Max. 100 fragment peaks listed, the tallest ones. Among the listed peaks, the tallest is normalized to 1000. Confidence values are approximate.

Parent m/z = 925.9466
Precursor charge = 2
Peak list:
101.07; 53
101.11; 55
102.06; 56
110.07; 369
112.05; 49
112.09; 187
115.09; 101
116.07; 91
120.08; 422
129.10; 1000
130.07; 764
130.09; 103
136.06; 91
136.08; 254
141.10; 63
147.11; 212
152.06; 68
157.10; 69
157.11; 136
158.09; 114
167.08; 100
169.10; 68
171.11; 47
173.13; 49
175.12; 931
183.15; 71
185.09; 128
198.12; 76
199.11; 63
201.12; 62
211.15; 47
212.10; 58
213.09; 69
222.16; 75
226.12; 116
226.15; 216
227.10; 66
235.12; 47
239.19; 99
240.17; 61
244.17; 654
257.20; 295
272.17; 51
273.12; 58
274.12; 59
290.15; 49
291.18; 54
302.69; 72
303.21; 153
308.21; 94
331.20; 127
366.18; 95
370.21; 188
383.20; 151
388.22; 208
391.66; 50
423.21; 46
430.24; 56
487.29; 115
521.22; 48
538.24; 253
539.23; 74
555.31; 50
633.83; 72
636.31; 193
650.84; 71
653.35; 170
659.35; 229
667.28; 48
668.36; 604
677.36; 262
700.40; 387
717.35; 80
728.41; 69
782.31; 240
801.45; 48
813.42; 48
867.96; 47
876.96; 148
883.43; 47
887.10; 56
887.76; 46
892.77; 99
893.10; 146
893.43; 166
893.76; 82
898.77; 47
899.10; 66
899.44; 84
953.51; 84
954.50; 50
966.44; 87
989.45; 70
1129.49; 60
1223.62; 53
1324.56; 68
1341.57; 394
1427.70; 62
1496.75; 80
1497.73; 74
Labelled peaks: 147.11 -> y1 | 244.17 -> y2 | 331.20 -> y3 | 388.22 -> y4 | 487.29 -> y5 | 801.45 -> y8 | 1223.62 -> y12 | 1427.70 -> y14 | 257.20 -> b2 | 129.10 -> y1-H2O | 130.09 -> y1-NH3 | 226.15 -> y2-H2O | 370.21 -> y4-H2O | 239.19 -> b2-H2O | 240.17 -> b2-NH3 | 633.83 -> b12-H3PO4++ | 101.11 -> a1 | 876.96 -> p-H3PO4++ | 120.08 -> immonium F
Best candidate: KKS[+79.9663]GFSGFMNSLVGSPK
How sure: 0.90
Next best: KKSGFS[+79.9663]GFMNSLVGSPK (confidence 0.05)
Formula: C79H128N21O26PS
Calculated monoisotopic mass: 1849.8798 Da
Protein match: Serine/threonine-protein kinase ste20 (stk-4, Q7RZD3)
Protein's organism: Neurospora crassa

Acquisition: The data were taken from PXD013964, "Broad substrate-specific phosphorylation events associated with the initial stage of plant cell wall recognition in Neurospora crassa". The material is from Neurospora crassa. Sample details: strain: FGSC 2489; genotype: wild type; medium: Vogel's salts, pre-grown on 2% sucrose; treatment: cellobiose; dose: 0.5%; time: 2 minute; extract: IMAC phosphopeptide enrichment. Protease: trypsin. The mass spectrometer used for acquisition was Q Exactive.